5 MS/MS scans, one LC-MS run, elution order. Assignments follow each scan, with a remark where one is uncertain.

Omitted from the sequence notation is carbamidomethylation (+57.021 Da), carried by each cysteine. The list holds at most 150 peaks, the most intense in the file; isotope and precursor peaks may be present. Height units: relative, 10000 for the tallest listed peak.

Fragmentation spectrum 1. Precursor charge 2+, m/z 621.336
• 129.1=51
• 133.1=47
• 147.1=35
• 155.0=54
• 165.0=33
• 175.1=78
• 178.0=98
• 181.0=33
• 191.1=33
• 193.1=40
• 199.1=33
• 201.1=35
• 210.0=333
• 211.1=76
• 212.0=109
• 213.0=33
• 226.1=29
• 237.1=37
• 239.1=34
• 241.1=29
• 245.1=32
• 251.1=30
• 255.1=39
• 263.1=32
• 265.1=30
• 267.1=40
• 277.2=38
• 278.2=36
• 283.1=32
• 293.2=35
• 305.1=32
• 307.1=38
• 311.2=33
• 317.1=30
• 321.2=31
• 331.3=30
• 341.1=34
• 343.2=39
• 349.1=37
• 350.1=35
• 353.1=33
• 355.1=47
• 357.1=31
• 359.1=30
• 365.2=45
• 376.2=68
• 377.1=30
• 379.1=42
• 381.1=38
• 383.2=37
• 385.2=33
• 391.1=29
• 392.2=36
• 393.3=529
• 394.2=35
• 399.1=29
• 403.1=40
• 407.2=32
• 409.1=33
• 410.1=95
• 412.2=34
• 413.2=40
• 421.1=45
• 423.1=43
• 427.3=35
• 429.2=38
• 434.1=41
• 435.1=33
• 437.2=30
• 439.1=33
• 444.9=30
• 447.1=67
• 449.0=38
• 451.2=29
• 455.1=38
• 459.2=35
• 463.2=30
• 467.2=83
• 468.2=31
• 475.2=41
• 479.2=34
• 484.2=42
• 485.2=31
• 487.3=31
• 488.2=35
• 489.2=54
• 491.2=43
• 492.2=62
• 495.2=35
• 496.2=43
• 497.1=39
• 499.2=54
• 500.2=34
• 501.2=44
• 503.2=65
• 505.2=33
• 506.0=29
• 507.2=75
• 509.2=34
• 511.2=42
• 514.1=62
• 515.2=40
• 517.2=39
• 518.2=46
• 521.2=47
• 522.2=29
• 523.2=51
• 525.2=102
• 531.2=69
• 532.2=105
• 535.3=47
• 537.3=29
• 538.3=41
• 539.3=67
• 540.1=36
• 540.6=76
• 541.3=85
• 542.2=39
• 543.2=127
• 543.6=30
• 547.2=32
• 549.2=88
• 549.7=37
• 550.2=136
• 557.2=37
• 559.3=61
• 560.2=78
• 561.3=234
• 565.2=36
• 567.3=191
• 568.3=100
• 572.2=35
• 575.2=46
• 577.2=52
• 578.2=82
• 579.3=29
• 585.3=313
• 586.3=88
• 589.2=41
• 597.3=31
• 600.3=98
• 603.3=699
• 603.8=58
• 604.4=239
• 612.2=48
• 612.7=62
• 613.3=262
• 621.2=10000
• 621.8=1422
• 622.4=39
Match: not identified

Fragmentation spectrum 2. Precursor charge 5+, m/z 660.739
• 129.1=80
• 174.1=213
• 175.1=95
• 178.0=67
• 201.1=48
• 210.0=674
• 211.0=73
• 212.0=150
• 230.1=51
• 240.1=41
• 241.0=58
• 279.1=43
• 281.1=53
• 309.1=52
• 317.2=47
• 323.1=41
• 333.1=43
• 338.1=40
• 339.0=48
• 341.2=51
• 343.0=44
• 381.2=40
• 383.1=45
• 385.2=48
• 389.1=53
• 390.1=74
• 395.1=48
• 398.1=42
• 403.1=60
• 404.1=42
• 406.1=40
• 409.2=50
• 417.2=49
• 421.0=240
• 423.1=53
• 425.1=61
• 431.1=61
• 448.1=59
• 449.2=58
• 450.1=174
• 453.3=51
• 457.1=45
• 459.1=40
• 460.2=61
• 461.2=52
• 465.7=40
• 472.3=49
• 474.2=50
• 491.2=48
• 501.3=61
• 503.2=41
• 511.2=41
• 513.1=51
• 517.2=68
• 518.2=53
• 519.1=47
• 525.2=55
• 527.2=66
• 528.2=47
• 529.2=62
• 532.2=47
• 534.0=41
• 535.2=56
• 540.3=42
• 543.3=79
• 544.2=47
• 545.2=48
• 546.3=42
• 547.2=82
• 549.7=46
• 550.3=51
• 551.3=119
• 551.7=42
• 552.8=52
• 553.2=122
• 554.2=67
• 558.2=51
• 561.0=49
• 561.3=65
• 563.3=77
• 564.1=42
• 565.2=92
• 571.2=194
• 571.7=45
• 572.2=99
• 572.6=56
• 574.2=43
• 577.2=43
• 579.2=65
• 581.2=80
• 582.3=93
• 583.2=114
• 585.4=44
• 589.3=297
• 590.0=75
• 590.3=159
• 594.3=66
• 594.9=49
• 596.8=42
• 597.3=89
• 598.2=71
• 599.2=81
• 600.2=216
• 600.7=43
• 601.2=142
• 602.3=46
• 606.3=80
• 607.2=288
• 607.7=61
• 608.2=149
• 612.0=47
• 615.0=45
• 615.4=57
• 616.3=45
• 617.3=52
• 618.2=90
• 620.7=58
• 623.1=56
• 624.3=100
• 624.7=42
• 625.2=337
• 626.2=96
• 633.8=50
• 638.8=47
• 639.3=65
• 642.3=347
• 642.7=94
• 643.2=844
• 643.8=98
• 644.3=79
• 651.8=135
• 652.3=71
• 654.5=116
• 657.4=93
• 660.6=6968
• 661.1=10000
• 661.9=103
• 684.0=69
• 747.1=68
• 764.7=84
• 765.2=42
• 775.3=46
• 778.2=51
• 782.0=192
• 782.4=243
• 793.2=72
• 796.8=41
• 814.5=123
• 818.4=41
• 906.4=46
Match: unidentified

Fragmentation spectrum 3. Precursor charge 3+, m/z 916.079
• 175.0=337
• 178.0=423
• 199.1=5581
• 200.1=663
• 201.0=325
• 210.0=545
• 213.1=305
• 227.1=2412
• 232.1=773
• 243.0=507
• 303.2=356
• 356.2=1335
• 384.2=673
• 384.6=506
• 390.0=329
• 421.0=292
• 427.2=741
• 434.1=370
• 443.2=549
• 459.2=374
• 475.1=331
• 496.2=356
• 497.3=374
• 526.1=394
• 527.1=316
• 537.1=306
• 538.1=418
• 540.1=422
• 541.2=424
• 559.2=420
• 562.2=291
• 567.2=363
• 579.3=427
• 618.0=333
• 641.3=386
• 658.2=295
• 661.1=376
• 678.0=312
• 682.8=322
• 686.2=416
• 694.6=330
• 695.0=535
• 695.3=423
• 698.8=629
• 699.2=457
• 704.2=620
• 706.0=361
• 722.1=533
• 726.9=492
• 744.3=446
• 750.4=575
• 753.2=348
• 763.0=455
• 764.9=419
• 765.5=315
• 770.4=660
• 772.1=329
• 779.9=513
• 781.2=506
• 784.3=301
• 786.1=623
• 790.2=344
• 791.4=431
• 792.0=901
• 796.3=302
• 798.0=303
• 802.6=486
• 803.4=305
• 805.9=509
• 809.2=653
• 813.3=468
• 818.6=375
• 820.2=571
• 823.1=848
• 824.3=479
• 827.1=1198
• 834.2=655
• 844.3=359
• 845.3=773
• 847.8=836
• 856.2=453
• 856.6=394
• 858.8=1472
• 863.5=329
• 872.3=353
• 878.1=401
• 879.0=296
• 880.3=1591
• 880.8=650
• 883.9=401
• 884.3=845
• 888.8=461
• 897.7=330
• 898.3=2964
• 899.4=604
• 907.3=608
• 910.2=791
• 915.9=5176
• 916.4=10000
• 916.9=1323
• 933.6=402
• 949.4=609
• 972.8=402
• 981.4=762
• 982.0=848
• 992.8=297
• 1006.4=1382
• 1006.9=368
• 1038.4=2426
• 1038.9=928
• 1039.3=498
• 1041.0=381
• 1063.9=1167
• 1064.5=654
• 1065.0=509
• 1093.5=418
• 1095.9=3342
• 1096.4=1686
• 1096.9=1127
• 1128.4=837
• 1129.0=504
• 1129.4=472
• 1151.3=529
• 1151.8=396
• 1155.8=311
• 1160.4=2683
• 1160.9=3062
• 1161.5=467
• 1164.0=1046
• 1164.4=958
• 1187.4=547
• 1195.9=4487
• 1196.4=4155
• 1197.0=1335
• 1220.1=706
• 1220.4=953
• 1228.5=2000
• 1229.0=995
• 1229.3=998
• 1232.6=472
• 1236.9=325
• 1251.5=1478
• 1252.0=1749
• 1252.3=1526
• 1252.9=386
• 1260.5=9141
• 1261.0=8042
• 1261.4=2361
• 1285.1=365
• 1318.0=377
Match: LIEAEDNMNCQM[Oxidation]SNITVTYRDGR
Posterior probability: 85%
Fragment ions: 199.1 [a2]; 227.1 [b2]; 232.1 [y2]; 356.2 [b3]; 427.2 [b4]; 858.8 [y14²⁺]; 898.3 [b8-H2O]; 910.2 [precursor-H2O³⁺]; 1038.4 [y17²⁺]; 1095.9 [y18²⁺]; 1160.9 [y19²⁺]; 1195.9 [y20²⁺]; 1251.5 [y21-H2O²⁺]; 1260.5 [y21²⁺]

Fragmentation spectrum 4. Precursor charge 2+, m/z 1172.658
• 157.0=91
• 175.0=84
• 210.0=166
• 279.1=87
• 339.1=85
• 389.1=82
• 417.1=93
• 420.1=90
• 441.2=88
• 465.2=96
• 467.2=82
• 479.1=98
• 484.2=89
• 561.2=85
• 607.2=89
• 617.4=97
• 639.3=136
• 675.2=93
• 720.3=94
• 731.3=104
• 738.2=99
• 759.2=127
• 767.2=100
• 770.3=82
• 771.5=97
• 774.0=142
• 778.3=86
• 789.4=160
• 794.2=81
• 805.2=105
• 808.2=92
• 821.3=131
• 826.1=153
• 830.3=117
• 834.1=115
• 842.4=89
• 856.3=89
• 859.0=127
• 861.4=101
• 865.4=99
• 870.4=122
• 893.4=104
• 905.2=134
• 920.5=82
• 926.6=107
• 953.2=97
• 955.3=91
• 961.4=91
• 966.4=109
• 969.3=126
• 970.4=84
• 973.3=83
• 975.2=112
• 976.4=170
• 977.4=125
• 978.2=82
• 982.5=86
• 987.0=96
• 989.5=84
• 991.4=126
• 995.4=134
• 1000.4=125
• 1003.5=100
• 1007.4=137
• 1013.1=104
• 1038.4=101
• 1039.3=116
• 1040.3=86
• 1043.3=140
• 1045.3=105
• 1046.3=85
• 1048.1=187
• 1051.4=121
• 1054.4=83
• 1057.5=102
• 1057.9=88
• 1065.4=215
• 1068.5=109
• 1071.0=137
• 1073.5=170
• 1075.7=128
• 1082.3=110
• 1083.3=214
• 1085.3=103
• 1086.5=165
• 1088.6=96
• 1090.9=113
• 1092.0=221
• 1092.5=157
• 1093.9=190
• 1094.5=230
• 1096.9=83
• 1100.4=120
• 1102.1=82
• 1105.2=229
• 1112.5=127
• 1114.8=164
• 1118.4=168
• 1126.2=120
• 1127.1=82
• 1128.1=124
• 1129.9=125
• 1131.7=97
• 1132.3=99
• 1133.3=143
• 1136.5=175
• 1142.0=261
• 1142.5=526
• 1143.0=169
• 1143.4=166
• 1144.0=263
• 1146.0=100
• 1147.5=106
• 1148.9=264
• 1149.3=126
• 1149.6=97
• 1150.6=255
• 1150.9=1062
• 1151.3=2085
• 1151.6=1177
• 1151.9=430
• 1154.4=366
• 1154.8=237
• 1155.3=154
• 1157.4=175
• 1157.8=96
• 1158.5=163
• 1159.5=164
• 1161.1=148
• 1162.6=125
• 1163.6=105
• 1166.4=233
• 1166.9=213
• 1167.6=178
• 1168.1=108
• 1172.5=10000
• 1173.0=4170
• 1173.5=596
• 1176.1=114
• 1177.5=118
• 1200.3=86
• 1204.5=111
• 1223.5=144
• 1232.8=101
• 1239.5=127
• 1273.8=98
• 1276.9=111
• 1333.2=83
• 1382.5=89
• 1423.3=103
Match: unassigned

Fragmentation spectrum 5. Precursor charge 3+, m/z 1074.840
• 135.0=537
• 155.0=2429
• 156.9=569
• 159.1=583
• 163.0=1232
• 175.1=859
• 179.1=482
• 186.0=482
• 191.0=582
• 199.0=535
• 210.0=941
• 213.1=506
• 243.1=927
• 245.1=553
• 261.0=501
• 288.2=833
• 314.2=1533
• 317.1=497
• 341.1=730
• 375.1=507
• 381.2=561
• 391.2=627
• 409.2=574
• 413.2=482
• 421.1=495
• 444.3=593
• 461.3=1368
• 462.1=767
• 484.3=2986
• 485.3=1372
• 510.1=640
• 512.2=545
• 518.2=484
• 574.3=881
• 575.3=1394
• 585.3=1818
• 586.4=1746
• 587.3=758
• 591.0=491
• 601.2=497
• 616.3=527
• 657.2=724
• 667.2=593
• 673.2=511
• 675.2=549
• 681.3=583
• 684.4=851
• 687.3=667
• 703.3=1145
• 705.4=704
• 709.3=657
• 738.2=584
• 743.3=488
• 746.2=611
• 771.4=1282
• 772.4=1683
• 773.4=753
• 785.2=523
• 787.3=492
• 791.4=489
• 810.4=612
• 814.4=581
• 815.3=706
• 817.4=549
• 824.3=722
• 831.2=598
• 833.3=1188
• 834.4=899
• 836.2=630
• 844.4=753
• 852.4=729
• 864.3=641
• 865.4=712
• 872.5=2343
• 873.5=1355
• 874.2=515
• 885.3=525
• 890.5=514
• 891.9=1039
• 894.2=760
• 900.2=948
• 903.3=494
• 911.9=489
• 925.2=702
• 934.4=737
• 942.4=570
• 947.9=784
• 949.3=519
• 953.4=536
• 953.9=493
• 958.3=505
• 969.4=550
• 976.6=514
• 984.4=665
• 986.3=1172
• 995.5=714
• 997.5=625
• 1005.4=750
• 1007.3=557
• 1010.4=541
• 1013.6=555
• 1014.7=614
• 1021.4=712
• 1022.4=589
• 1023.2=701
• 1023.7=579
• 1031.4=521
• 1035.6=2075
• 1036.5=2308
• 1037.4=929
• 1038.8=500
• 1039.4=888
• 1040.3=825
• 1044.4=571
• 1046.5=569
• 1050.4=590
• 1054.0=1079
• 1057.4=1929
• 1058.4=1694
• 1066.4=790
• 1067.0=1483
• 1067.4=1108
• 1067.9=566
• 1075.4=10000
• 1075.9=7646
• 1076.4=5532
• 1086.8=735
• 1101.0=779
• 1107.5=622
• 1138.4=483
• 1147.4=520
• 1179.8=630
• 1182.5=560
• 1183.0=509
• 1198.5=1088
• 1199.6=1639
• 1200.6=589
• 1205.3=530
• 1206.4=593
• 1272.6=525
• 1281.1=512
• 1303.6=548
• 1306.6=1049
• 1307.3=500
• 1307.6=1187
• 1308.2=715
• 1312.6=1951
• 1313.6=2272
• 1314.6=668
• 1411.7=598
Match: NQAFIEMNTEEAANTM[Oxidation]VNYYTSVTPVLR
Posterior probability: 85%
Alternative assignments: NQAFIEM[Oxidation]NTEEAANTMVNYYTSVTPVLR [15%]
Positional isomers that this scan does not fully resolve.
Fragment ions, taking the likeliest candidate: 175.1 [y1]; 243.1 [b2]; 288.2 [y2]; 314.2 [b3]; 461.3 [b4]; 484.3 [y4]; 574.3 [b5]; 585.3 [y5]; 684.4 [y6]; 703.3 [b6]; 771.4 [y7]; 833.3 [b15²⁺]; 872.5 [y8]; 873.5 [y8 13C]; 1023.2 [y18²⁺]; 1035.6 [y9]; 1307.6 [b11]; 1312.6 [y11]; 1411.7 [y12]

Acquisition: The sample material stems from Homo sapiens. The enzyme used for digestion was trypsin. Tandem mass spectra were obtained on Orbitrap Fusion Lumos by means of HCD fragmentation. Expect fragment mass errors of up to 0.5 m/z.